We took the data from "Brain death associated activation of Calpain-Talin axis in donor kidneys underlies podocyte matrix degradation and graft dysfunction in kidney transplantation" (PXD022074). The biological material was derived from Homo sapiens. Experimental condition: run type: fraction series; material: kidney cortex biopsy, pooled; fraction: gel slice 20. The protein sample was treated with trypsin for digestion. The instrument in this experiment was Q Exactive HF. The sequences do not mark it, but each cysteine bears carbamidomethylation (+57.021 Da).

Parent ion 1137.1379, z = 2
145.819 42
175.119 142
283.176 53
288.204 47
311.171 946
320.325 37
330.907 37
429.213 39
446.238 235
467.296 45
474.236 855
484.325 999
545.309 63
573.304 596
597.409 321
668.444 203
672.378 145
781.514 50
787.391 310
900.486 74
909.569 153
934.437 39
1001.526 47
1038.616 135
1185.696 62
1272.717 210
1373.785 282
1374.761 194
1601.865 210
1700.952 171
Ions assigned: y1 +R (175.119), y2 +L (288.204), y4 +PV (484.325), y5 +L (597.409), y6 +A (668.444), y7 +L (781.514), y9 +EQ (1038.616), y10 +F (1185.696), y11 +S (1272.717), y12 +T (1373.785), y14 +DL (1601.865), y15 +V (1700.952), b3 +[Delta:H(2)C(2)]-VGQ (311.171), b4 +Y (474.236), b5 +V (573.304), b6 +V (672.378), b7 +D (787.391), b8 +L (900.486), b9 +T (1001.526), y4-NH3 (467.296), a3 (283.176), a4 (446.238), a5 (545.309)
Interpretation: [Delta:H(2)C(2)]-VGQYVVDLTSFEQLALPVLR (fairly confident, 90%)
Mods: an acetaldehyde adduct on the N-terminus; Calculated mass: 2272.2467 Da; Error: +6.4 ppm; Matched intensity: 92%; Bond coverage: 15 of 19; Species: Homo sapiens; Observed mass: 2272.261 Da; Residues whose order the peaks leave open: V1-Q3, E12-Q13, P17-V18